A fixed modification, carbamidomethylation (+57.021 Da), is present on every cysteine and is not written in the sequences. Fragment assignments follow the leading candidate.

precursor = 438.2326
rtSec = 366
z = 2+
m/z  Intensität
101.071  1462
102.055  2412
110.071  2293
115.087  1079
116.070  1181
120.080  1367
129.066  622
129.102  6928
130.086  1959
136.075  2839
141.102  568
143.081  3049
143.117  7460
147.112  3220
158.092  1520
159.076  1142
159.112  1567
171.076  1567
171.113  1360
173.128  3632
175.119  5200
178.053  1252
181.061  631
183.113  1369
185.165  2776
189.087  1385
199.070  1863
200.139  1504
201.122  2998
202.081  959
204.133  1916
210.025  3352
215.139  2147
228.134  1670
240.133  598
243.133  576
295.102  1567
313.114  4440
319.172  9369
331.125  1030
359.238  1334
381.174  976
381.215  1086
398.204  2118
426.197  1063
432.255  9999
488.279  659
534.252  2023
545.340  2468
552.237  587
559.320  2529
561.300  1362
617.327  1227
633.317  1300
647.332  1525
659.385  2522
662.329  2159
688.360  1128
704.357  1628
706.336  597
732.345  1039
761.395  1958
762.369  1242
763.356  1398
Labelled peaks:
y1 +R	175.119
y3 +GS	319.172
y4 +I	432.255
y5 +I	545.340
y6 +N	659.385
b3 +ESN	331.125
y1-NH3	158.092
b2-H2O	199.070
b3-H2O	313.114
b4-H2O	426.197
a1	102.055
a2	189.087
Best match: ESNIIGSR
ID confidence: 99%
Not ruled out: none in contention
Modifications: none | Chemical formula: C35H62N12O14 | Monoisotopic mass: 874.4508 Da | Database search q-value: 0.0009 | Precursor neutral mass: 874.451 Da | Order not fixed by the main ion series: E1-S2, G6-S7

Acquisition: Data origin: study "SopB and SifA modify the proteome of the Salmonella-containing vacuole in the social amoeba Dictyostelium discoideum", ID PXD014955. The study's record names Dictyostelium discoideum and Salmonella enterica subsp. enterica serovar Typhimurium str. 14028S. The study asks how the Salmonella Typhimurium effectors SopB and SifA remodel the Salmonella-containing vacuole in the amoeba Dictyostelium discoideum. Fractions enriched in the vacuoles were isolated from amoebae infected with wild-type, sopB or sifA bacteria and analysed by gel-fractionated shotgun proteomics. Sample details: fraction: gel slice 2. The digesting enzyme was trypsin. How were the spectra acquired? On Q Exactive, using HCD.